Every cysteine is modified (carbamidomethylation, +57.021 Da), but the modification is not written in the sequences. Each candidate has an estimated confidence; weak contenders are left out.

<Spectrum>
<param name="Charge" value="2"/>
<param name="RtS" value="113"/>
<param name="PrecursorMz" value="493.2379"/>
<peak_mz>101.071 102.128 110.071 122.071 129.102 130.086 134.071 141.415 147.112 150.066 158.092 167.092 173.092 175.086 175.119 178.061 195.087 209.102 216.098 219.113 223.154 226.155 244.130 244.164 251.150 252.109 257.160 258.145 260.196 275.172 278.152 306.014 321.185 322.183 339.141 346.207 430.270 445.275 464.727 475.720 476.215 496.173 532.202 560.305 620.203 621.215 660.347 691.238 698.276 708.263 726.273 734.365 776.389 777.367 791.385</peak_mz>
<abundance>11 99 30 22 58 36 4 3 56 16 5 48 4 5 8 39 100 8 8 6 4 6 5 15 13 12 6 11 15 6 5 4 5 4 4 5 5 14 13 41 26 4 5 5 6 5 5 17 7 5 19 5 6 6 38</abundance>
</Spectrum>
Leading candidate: GHGSSDGGAIK
Estimated probability: 99%
Mods: none
Monoisotopic mass: 984.4625 Da
Precursor mass error: -1.2 ppm
Intensity explained: 50%
Residues the ladder does not order: G7-A9
Matched peaks: 110.071 [H immonium]; 129.102 [y1-H2O]; 130.086 [y1-NH3]; 147.112 [y1]; 167.092 [a2]; 195.087 [b2]; 252.109 [b3]; 260.196 [y2]; 339.141 [b4]; 445.275 [y5]; 464.727 [y10++]; 560.305 [y6]; 708.263 [b9-H2O]; 726.273 [b9]; 734.365 [y8]; 791.385 [y9]

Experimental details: The digesting enzyme was trypsin. These are HCD spectra acquired on Q Exactive.